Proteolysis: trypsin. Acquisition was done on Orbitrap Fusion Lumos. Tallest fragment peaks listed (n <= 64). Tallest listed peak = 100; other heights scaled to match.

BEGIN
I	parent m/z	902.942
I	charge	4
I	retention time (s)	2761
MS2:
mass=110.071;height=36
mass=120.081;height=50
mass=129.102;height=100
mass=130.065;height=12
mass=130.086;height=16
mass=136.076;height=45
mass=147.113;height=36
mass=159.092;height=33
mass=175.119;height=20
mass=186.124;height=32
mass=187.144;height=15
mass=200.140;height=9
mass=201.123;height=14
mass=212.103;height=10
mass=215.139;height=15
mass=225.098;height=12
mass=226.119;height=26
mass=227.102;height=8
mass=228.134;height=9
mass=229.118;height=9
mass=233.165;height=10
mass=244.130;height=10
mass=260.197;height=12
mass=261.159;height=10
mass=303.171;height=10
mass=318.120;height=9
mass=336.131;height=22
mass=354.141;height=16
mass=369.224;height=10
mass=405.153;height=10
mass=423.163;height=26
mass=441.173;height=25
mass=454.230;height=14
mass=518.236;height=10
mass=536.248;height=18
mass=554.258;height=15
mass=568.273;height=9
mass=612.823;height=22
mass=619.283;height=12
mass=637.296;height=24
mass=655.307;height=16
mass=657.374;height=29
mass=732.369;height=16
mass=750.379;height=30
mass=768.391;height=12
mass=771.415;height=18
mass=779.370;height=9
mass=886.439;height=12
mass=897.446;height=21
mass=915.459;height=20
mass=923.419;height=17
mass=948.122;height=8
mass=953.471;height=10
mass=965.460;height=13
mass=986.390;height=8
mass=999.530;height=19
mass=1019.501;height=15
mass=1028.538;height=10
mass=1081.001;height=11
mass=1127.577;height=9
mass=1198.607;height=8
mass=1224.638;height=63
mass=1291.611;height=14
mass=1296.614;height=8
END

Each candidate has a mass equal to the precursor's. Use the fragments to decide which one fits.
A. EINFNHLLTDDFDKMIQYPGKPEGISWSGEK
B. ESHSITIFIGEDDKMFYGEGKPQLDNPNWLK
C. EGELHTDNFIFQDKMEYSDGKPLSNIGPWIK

Choose B, ESHSITIFIGEDDKMFYGEGKPQLDNPNWLK. The matched b and y ions number 2 for A, 17 for B and 2 for C.

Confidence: secure
Assigned peaks:
- 147.11: y1+
- 260.20: y2+
- 657.37: y5+
- 771.42: y6+
- 886.44: y7+
- 999.53: y8+
- 1127.58: y9+
- 1224.64: y10+
- 612.82: y10++
- 953.47: y16++
- 354.14: b3+
- 441.17: b4+
- 554.26: b5+
- 655.31: b6+
- 768.39: b7+
- 915.46: b8+
- 1028.54: b9+
- 129.10: y1-H2O+
- 130.09: y1-NH3+
- 336.13: b3-H2O+
- 423.16: b4-H2O+
- 536.25: b5-H2O+
- 637.30: b6-H2O+
- 750.38: b7-H2O+
- 897.45: b8-H2O+
- 1296.61: b23-H2O++
- 186.12: internal GK
- 187.14: internal IT-CO
- 201.12: internal SI
- 212.10: internal NP
- 215.14: internal IT
- 225.10: internal SH
- 226.12: internal PQ
- 229.12: internal LD
- 233.17: internal IF-CO
- 244.13: internal DK
- 261.16: internal IF
- 454.23: internal PQLD
- 568.27: internal PQLDN
- 110.07: immonium H
- 120.08: immonium F
- 136.08: immonium Y
- 159.09: immonium W